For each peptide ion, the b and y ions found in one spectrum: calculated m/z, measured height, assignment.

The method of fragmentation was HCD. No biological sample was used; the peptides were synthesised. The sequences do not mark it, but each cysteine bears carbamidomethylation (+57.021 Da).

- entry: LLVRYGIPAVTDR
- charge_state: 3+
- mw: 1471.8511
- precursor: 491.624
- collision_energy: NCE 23
175.119	15 "y1"
227.175	26 "b2"
241.676	1 "b4(2+)"
245.635	8 "y4(2+)"
290.146	4 "y2"
326.244	1 "b3"
329.680	999 "y6(2+)"
351.719	28 "b6(2+)"
386.222	3 "y7(2+)"
391.194	52 "y3"
408.261	28 "b7(2+)"
456.787	27 "b8(2+)"
482.345	5 "b4"
490.262	92 "y4"
492.305	15 "b9(2+)"
541.840	2 "b10(2+)"
561.299	76 "y5"
574.315	7 "y10(2+)"
592.364	1 "b11(2+)"
623.849	131 "y11(2+)"
658.352	237 "y6"
680.391	27 "y12(2+)"
702.430	105 "b6"
815.514	335 "b7"
828.457	1 "y8"
983.604	11 "b9"
991.521	1 "y9"

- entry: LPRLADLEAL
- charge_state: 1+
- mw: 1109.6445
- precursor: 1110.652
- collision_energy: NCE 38
211.144	85 "b2"
367.245	224 "b3"
480.329	76 "b4"
551.366	82 "b5"
666.393	999 "b6"
900.515	76 "y8"
908.520	128 "b8"
979.557	44 "b9"
997.568	625 "y9"

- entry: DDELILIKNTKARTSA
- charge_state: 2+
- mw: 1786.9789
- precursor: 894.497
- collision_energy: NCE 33
231.061	200 "b2"
360.104	999 "b3"
434.236	58 "y4"
473.188	942 "b4"
488.780	55 "y9(2+)"
505.273	100 "y5"
545.322	83 "y10(2+)"
586.272	523 "b5"
601.864	165 "y11(2+)"
633.368	88 "y6"
658.406	159 "y12(2+)"
699.356	181 "b6"
714.948	123 "y13(2+)"
734.416	130 "y7"
755.933	46 "b13(2+)"
779.470	94 "y14(2+)"
806.457	31 "b14(2+)"
812.440	27 "b7"
836.983	65 "y15(2+)"
848.458	456 "y8"
849.973	23 "b15(2+)"
976.553	819 "y9"
1089.637	580 "y10"
1202.722	657 "y11"
1315.806	213 "y12"
1428.890	26 "y13"
1557.932	12 "y14"

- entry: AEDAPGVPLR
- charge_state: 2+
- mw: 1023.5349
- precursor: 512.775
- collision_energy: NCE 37
175.119	100 "y1"
201.087	305 "b2"
271.176	15 "y5(2+)"
288.203	6 "y2"
316.114	470 "b3"
319.703	169 "y6(2+)"
355.221	4 "y7(2+)"
385.256	238 "y3"
387.151	19 "b4"
484.324	33 "y4"
541.346	169 "y5"
638.398	999 "y6"
709.436	195 "y7"
824.462	218 "y8"
953.505	5 "y9"

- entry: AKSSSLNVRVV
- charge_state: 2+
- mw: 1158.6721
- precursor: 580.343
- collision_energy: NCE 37
118.086	4 "y1"
200.139	320 "b2"
217.155	12 "y2"
287.171	77 "b3"
373.256	58 "y3"
374.203	13 "b4"
437.261	4 "y8(2+)"
461.235	6 "b5"
472.270	9 "b9(2+)"
472.324	45 "y4"
521.804	9 "b10(2+)"
544.825	102 "y10(2+)"
574.320	4 "b6"
586.367	118 "y5"
688.362	5 "b7"
699.451	91 "y6"
786.483	155 "y7"
873.515	296 "y8"
943.532	46 "b9"
960.547	999 "y9"
1088.642	8 "y10"

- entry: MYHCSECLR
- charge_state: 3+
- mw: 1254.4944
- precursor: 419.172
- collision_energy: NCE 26
175.119	214 "y1"
224.620	28 "y3(2+)"
288.203	211 "y2"
412.673	79 "y6(2+)"
432.170	40 "b3"
448.234	819 "y3"
481.203	847 "y7(2+)"
562.734	981 "y8(2+)"
577.276	302 "y4"
664.308	312 "y5"
679.233	33 "b5"
824.339	999 "y6"

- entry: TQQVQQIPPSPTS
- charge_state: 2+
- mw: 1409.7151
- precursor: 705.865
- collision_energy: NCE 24
230.114	16 "b2"
304.150	84 "y3"
358.172	26 "b3"
457.241	33 "b4"
488.235	22 "y5"
585.288	999 "y6"
585.299	999 "b5"
698.372	49 "y7"
713.358	37 "b6"
826.430	292 "y8"
826.442	292 "b7"
954.489	10 "y9"
1107.579	23 "b10"

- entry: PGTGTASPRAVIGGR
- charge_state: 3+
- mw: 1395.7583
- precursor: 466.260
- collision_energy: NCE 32
155.081	168 "b2"
175.119	54 "y1"
256.129	50 "b3"
289.162	17 "y3"
313.151	15 "b4"
402.246	20 "y4"
413.256	25 "y8(2+)"
414.198	4 "b5"
456.772	40 "y9(2+)"
485.235	5 "b6"
492.291	83 "y10(2+)"
498.267	11 "b11(2+)"
501.314	7 "y5"
542.815	91 "y11(2+)"
571.325	299 "y12(2+)"
611.831	10 "b14(2+)"
621.849	397 "y13(2+)"
650.360	999 "y14(2+)"

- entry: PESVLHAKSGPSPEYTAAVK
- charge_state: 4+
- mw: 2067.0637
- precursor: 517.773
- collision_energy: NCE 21
147.113	64 "y1"
227.103	66 "b2"
326.687	91 "y6(2+)"
332.177	43 "b6(2+)"
368.533	54 "b11(3+)"
388.255	68 "y4"
397.544	206 "b12(3+)"
429.895	205 "b13(3+)"
439.735	999 "y8(2+)"
472.909	858 "b14(3+)"
489.303	174 "y5"
514.935	70 "y15(3+)"
527.263	224 "b15(3+)"
560.946	51 "b16(3+)"
595.812	723 "b12(2+)"
614.663	101 "y18(3+)"
652.366	403 "y6"
663.346	57 "b6"
703.370	67 "y14(2+)"
708.859	130 "b14(2+)"
781.409	125 "y7"
878.462	166 "y8"

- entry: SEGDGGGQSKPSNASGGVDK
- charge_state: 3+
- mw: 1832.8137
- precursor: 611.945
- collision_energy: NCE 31
147.113	31 "y1"
217.082	420 "b2"
262.140	50 "y2"
274.103	65 "b3"
361.208	8 "y3"
389.130	51 "b4"
418.230	15 "y4"
466.228	78 "y10(2+)"
475.251	31 "y5"
530.275	28 "y11(2+)"
562.283	54 "y6"
573.791	53 "y12(2+)"
633.320	33 "y7"
637.820	26 "y13(2+)"
666.331	56 "y14(2+)"
694.842	102 "y15(2+)"
723.353	370 "y16(2+)"
747.363	15 "y8"
780.866	140 "y17(2+)"
809.377	999 "y18(2+)"
834.395	25 "y9"
873.898	26 "y19(2+)"
931.448	232 "y10"
1059.543	17 "y11"
1146.575	28 "y12"

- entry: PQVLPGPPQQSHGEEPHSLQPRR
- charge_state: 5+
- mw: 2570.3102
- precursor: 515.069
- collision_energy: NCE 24
175.119	7 "y1"
226.119	81 "b2"
325.187	96 "b3"
330.858	53 "y8(3+)"
378.727	11 "y6(2+)"
435.893	8 "y11(3+)"
438.271	165 "b4"
481.580	25 "y12(3+)"
510.590	18 "y13(3+)"
553.277	25 "y14(3+)"
560.305	8 "y9(2+)"
592.345	399 "b6"
595.963	34 "y15(3+)"
628.314	999 "y16(3+)"
653.337	28 "y11(2+)"
660.665	150 "y17(3+)"
679.672	89 "y18(3+)"
712.023	80 "y19(3+)"
721.866	16 "y12(2+)"
765.382	21 "y13(2+)"
791.386	19 "b15(2+)"
829.411	25 "y14(2+)"

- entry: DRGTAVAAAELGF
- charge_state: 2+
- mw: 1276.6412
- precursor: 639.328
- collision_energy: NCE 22
166.086	189 "y1"
223.108	381 "y2"
329.157	2 "b3"
336.192	338 "y3"
371.696	126 "b8(2+)"
407.214	371 "b9(2+)"
430.204	13 "b4"
465.234	95 "y4"
471.736	999 "b10(2+)"
501.242	32 "b5"
528.278	457 "b11(2+)"
536.271	82 "y5"
556.788	449 "b12(2+)"
600.310	159 "b6"
607.309	49 "y6"
671.347	128 "b7"
678.346	53 "y7"
742.384	187 "b8"
777.414	9 "y8"
813.421	182 "b9"
848.451	3 "y9"
942.464	630 "b10"
1055.548	165 "b11"
1112.569	81 "b12"

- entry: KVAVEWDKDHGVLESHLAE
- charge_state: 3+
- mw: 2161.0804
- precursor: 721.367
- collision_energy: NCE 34
148.060	799 "y1"
219.098	556 "y2"
228.171	499 "b2"
299.208	365 "b3"
332.182	166 "y3"
398.276	290 "b4"
469.241	343 "y4"
527.319	181 "b5"
536.277	214 "b9(2+)"
546.278	262 "y10(2+)"
556.273	456 "y5"
604.807	180 "b10(2+)"
633.317	99 "b11(2+)"
667.839	156 "y12(2+)"
682.852	418 "b12(2+)"
685.315	154 "y6"
713.398	76 "b6"
725.352	146 "y13(2+)"
739.394	233 "b13(2+)"
798.399	257 "y7"
803.915	359 "b14(2+)"
818.392	185 "y14(2+)"
828.425	234 "b7"
847.431	999 "b15(2+)"
882.913	165 "y15(2+)"
897.468	86 "y8"
915.960	301 "b16(2+)"
932.447	147 "y16(2+)"
954.489	384 "y9"
967.966	386 "y17(2+)"
1017.500	116 "y18(2+)"
1071.547	124 "b9"
1091.548	192 "y10"
1206.575	100 "y11"

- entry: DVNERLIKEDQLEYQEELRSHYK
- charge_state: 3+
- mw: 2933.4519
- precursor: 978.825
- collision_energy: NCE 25
147.113	185 "y1"
310.176	565 "y2"
614.289	155 "b5"
676.833	277 "y10(2+)"
690.368	249 "y5"
791.907	147 "b13(2+)"
797.897	143 "y12(2+)"
803.452	174 "y6"
840.457	475 "b7"
861.926	999 "y13(2+)"
873.439	110 "b14(2+)"
919.439	273 "y14(2+)"
932.495	272 "y7"
937.468	162 "b15(2+)"
968.552	190 "b8"
1001.989	247 "b16(2+)"
1048.008	197 "y16(2+)"
1061.537	159 "y8"
1066.511	161 "b17(2+)"
1097.595	128 "b9"
1123.053	194 "b18(2+)"
1189.596	207 "y9"
1212.622	264 "b10"
1313.149	285 "b21(2+)"